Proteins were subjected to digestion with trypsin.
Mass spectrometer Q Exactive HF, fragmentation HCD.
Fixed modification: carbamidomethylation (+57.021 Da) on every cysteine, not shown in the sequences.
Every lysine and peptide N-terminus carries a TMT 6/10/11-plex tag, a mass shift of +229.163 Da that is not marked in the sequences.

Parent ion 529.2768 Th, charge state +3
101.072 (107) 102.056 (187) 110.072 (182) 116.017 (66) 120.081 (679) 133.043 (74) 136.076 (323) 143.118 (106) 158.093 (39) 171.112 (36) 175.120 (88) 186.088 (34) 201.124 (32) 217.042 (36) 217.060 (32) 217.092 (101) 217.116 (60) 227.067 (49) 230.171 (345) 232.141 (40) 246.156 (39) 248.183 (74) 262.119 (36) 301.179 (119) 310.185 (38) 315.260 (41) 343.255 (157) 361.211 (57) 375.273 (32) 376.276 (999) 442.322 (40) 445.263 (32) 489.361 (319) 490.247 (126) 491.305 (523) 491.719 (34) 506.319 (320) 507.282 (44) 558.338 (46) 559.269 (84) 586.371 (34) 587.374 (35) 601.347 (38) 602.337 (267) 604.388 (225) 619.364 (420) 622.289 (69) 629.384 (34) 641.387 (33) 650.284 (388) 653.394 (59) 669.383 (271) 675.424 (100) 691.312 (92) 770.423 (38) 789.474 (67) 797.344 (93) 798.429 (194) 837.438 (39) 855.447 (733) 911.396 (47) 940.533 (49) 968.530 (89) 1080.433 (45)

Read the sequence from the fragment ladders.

The 3+ precursor ion, m/z 529.2768, has neutral mass 1584.809 Da.

The y ions, taken from the C-terminus, build up from water plus a proton (19.018):
y1 376.276: +357.258 = K(+229.16)
y2 489.361: +113.085 = L/I
y3 604.388: +115.027 = D
y4 675.424: +71.036 = A
y5 789.474: +114.050 = N
Whole peptide (MH+) minus the last y ion: 796.34 = an unassigned stretch

Take a proton (1.007) as the start and read the b series from the N-terminus:
b1 361.211: +360.204 = M with the terminal +229.16
b3 650.284: +289.073 = a gap that may be C(+57.02) + E (this step gives no order)
b5 911.396: +261.112 = a gap that may be F + N (this step gives no order)

Joining the ladders at b 650.284 and y 789.474: 147.07 = F

From these steps alone: M[289.073 Da]FNADLK. L = Leu or Ile.

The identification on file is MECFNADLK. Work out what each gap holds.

289.073 = EC[+57.0215] (calculated 289.073)
The whole peptide comes to 1584.805 Da, against 1584.809 measured.

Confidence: very high, 99%
Matched peaks:
376.276,y1
489.361,y2
604.388,y3
675.424,y4
789.474,y5
361.211,b1
650.284,b3
911.396,b5
586.371,y3-H2O
1080.433,b7-NH3
622.289,a3
102.056,Imm-E
120.081,Imm-F
133.043,Imm-C(cam)
230.171,tag ion
Likely also present: LYYEGLQDK, 3+, precursor 529.63. Ions: y2 491.305, b2 506.319, y3 619.364, b3 669.383, b4 798.429, b5 855.447, b6 968.530